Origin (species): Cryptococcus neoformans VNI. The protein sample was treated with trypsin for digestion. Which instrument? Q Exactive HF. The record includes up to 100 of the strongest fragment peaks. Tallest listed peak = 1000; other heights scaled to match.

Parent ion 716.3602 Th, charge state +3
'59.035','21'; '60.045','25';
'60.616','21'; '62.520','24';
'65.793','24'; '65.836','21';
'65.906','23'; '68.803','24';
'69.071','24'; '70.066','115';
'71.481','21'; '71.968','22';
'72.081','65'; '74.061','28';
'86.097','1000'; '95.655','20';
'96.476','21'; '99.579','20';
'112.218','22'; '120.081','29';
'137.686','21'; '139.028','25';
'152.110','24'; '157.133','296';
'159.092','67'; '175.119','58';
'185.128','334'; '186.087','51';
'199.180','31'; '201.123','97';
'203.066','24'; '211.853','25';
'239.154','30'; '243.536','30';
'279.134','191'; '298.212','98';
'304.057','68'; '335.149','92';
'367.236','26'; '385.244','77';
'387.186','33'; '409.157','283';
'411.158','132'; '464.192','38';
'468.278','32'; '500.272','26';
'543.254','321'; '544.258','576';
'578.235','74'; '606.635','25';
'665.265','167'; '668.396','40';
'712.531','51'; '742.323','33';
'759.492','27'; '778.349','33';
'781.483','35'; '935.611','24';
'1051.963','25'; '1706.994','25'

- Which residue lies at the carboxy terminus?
  Arginine, R.

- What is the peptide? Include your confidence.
  AIISPSVLASDLSDLSNEC[+57.0215]R
Conf.: very high, 99%

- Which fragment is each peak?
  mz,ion
60.045,Imm-S
70.066,Imm-P
72.081,Imm-V
86.097,Imm-L/I
157.133,a2
175.119,y1
185.128,b2
201.123,int. IS
203.066,int. SD
298.212,b3
335.149,y2
367.236,b4-H2O
385.244,b4
387.186,int. LASD
464.192,y3
468.278,int. PSVLA
578.235,y4
665.265,y5
668.396,b7
778.349,y6
781.483,b8

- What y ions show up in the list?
  y1, y2, y3, y4, y5 and y6.

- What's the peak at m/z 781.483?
  m/z 781.483, ion b8, the first 8 residues (AIISPSVL), charge 1+.